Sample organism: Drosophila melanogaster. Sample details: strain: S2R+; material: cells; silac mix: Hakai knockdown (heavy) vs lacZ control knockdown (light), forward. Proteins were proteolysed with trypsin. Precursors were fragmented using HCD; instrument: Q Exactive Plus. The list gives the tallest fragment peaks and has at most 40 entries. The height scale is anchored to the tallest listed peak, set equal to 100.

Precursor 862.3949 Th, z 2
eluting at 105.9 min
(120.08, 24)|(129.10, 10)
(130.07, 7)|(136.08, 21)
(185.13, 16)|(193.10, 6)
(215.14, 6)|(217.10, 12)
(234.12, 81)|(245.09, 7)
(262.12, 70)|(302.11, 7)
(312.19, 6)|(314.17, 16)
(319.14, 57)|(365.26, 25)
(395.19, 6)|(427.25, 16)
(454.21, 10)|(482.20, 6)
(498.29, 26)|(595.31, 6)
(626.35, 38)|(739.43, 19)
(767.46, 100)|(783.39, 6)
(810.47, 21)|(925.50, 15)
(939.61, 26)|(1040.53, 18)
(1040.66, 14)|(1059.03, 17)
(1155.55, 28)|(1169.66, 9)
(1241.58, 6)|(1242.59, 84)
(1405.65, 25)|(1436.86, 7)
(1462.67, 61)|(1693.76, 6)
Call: NFGYSDDDAIQALER(+10) (99%)
PTMs: a heavy SILAC label on R15 | Error: +1.6 ppm | Intensity explained: 71% | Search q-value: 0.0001 | Taxon: Drosophila melanogaster
Interpreted peaks:
120.08 immonium F
136.08 immonium Y
185.13 y1
234.12 a2
245.09 b2-NH3
262.12 b2
302.11 b3-NH3
314.17 y2
319.14 b3
427.25 y3
454.21 a4
482.20 b4
498.29 y4
626.35 y5
739.43 y6
810.47 y7
925.50 y8
1040.53 y9
1155.55 y10
1242.59 y11
1405.65 y12
1462.67 y13